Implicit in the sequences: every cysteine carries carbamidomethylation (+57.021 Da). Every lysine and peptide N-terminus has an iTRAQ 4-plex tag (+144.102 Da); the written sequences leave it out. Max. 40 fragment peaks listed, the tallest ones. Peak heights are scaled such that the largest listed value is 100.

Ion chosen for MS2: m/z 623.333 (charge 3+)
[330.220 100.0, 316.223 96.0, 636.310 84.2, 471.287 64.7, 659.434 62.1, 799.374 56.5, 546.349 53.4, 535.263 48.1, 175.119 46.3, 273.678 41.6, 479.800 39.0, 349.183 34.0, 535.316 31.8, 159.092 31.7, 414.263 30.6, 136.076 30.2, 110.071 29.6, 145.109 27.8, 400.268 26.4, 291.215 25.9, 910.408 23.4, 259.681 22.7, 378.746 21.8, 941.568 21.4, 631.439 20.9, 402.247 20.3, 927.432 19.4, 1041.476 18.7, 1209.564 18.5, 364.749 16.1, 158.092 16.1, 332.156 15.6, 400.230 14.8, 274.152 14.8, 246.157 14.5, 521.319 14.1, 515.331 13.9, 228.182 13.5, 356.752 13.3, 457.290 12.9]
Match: EKLPANQYTWSSR
ID confidence: confident, 99%
Other candidates: n/a
Elemental formula: C78[13C]6H130N22[15N]2O24 | Intensity explained: 73% | Protein: Tripeptidyl-peptidase 2 (Tpp2, Q64514) | Protein's organism: Mus musculus
Matched peaks:
* 175.119 = y1
* 349.183 = y3
* 535.263 = y4
* 636.310 = y5
* 799.374 = y6
* 927.432 = y7
* 1041.476 = y8
* 1209.564 = y10
* 274.152 = b1
* 546.349 = b2
* 273.678 = b2(2+)
* 659.434 = b3
* 330.220 = b3(2+)
* 378.746 = b4(2+)
* 414.263 = b5(2+)
* 941.568 = b6
* 471.287 = b6(2+)
* 535.316 = b7(2+)
* 158.092 = y1-NH3
* 332.156 = y3-NH3
* 910.408 = y7-NH3
* 246.157 = a1
* 631.439 = a3
* 136.076 = imm. Y
* 159.092 = imm. W
* 145.109 = tag ion

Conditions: Sample from Mus musculus. The sample: material: sperm; itraq mix: Cmtm4 knockout and wild type. Digestion: trypsin. MS/MS acquired on Q Exactive.